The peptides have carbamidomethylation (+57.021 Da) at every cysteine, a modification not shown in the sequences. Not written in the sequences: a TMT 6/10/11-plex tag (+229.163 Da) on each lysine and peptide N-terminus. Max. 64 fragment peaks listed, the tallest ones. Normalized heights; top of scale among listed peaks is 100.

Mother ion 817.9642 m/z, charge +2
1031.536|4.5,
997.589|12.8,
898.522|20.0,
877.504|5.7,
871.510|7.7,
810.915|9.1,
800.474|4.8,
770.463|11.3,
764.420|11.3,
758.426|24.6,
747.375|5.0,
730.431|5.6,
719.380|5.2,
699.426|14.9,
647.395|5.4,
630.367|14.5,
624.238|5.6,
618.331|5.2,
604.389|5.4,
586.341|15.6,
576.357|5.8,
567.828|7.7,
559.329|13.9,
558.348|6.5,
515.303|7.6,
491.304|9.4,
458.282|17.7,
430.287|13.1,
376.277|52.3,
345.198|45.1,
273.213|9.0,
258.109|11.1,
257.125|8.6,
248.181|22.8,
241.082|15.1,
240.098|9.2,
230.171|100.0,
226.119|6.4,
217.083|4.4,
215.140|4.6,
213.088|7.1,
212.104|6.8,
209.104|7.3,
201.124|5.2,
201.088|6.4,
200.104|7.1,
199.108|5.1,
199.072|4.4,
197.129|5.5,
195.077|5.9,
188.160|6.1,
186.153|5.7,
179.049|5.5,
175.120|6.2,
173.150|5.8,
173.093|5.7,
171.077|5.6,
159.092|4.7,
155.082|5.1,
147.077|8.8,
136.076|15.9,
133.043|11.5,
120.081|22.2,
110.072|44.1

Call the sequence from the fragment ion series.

Precursor m/z 817.9642, charge 2+, neutral mass 1633.914 Da.

y ions read from the C-terminal end; the starting point is water plus a proton (19.018):
y1 376.277: +357.259 = K(+229.16)
y2 491.304: +115.027 = D
y3 604.389: +113.085 = L/I
y4 764.420: +160.031 = C(+57.02)
y5 877.504: +113.084 = L/I
End of the y ladder to MH+: 757.42 = unidentified residues

b series from the N-terminal end, starting value H+ (1.007):
b1 345.198: +344.191 = perhaps D, after taking off the terminal +229.16
b2 458.282: +113.084 = L/I
b3 559.329: +101.047 = T
b4 630.367: +71.038 = A
b5 758.426: +128.059 = Q
b6 871.510: +113.084 = L/I
b7 1031.536: +160.026 = C(+57.02)
Interval from the last b ion to the full peptide (MH+ less H2O): 585.37 = unidentified residues

What the steps support is [344.191]LTAQLCLDK; they leave the rest open. Each L may be isoleucine.

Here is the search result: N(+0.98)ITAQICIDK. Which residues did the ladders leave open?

The gap of 344.191 is (+229.16)-N(+0.98), calculated 344.190.
Peptide mass: 1633.911 Da (calculated).

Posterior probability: 99%
Peak labels: 133.043 is Imm-C(cam) | 230.171 is intact tag | 345.198 is b1 | 376.277 is y1 | 430.287 is a2 | 458.282 is b2 | 491.304 is y2 | 559.329 is b3 | 604.389 is y3 | 630.367 is b4 | 730.431 is a5 | 758.426 is b5 | 764.420 is y4 | 871.510 is b6 | 877.504 is y5 | 1031.536 is b7